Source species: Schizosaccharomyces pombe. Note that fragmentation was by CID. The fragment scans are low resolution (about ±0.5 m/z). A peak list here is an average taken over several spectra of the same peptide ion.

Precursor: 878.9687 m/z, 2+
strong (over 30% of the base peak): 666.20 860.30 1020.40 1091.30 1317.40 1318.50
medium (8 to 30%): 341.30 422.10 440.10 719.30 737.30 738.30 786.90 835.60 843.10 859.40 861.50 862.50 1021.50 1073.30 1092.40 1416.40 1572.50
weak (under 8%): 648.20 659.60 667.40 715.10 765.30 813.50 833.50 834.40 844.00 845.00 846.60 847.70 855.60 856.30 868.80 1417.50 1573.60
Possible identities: {"SPPSAPSLPSAVPPMPPK": "almost certain"}
Calculated monoisotopic mass: 1755.9229 Da; Source protein: Verprolin (vrp1, Q9P6R1); Protein positions: 183-200; Organism: Schizosaccharomyces pombe
Fragment ions: {"y3": 341.30, "b5-18": 422.10, "b5": 440.10, "y6-18": 648.20, "y13^2": 659.60, "y6": 666.20, "b8-18": 719.30, "b8": 737.30, "b8 M+1": 738.30, "y7": 765.30, "y16^2": 786.90, "y17^2": 835.60, "y10": 1020.40, "y10 M+1": 1021.50, "b12-18": 1073.30, "b12": 1091.30, "b12 M+1": 1092.40, "y13": 1317.40, "y13 M+1": 1318.50, "b15": 1416.40, "b15 M+1": 1417.50, "y16": 1572.50, "y16 M+1": 1573.60}